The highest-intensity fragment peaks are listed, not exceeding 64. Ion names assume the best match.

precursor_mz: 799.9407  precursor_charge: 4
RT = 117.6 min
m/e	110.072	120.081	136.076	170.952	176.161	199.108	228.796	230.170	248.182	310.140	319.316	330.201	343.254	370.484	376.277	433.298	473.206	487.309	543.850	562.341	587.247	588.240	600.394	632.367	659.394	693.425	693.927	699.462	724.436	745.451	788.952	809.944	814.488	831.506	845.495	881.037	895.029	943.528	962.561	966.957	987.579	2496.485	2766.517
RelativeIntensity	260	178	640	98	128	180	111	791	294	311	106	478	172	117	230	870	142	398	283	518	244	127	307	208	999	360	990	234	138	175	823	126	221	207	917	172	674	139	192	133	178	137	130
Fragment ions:
ion	m/z
imm. F	120.081
imm. Y	136.076
cleaved tag	230.170
internal PPD	310.140
y4 2+	330.201
b1	343.254
y1	376.277
y2	433.298
internal YPPD	473.206
b3	487.309
y3	562.341
internal PPDYN	587.247
b4	600.394
y4	659.394
b5	699.462
b9 2+	724.436
b10 2+	788.952
b6	814.488
b11 2+	845.495
b12 2+	895.029
b7	943.528
Leading candidate: [+229.1629]-LGSLVDEFK[+229.1629]ELVYPPDYNPEGK[+229.1629]
ID confidence: confident, 99%
Modifications: a TMT 6/10/11-plex tag on the N-terminus, a TMT 6/10/11-plex tag on K9 and a TMT 6/10/11-plex tag on K22
Elemental formula: C140[13C]12H233N28[15N]3O43
Monoisotopic mass: 3195.7312 Da
Bond coverage: 14 of 21
From protein: X-ray repair cross-complementing protein 6 (XRCC6, P12956)
Protein positions: 518-539
Measured neutral mass: 3195.734 Da
Residues the ladder does not order: G2-S3, F8-K9, Y13-N18

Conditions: The biological source of the sample is Homo sapiens. FASP trypsin digestion, 6-plex TMT labelling, HPLC peptide fractionation, TiO2 phosphopeptide enrichment; nano-LC (EASY-nLC 1000) C18 gradient with formic acid/acetonitrile, Orbitrap Exploris 480, DDA top-15 HCD. Recorded for this sample: strain: HUDEP2; material: cells; mixed conditions: wild type and HBB knockout. Enzyme used for proteolysis: trypsin. Dissociation method: HCD.